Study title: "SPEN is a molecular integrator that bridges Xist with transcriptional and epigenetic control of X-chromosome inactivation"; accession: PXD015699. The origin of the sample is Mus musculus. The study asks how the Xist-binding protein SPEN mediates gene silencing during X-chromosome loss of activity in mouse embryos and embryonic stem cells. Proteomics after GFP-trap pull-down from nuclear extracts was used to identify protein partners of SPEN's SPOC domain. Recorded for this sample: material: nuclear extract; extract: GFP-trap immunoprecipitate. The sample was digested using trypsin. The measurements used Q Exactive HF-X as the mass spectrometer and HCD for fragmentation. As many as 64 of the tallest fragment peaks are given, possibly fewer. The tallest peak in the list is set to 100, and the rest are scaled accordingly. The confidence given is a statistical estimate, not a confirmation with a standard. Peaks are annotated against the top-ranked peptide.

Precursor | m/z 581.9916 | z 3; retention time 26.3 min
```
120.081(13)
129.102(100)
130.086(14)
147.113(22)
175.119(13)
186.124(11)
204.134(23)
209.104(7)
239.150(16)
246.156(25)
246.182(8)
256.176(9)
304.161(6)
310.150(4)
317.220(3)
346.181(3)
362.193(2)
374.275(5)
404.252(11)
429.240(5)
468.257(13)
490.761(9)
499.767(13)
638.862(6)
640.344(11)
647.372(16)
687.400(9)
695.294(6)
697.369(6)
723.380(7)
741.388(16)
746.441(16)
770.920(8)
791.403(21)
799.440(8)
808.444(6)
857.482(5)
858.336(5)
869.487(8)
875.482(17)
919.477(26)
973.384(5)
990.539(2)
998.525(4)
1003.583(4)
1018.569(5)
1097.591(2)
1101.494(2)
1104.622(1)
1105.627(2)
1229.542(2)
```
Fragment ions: 120.081 b2-NH3^2, 129.102 y1-H2O, 130.086 y1-NH3, 147.113 y1, 186.124 y2-H2O, 204.134 y2, 239.150 b2-NH3, 256.176 b2, 317.220 y3, 362.193 b7-H2O^2, 404.252 y4, 429.240 y8-H2O^2, 468.257 b4, 490.761 b9-H2O^2, 499.767 b9^2, 638.862 y12^2, 640.344 b6, 647.372 y6, 723.380 b7-H2O, 741.388 b7, 746.441 y7, 770.920 b14^2, 799.440 b15^2, 857.482 y8-H2O, 869.487 b8, 875.482 y8, 998.525 b9, 1003.583 y9, 1097.591 b10, 1104.622 y10
Interpretation: VRPDATTKEVKDSLGK, 99%
Chemical formula: C74H130N22O26
Precursor error: +0.2 ppm
Explained intensity: 70%
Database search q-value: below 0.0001
Source protein: Nucleolar transcription factor 1 (Ubtf, P25976)
Protein positions: 217-232
Species: Mus musculus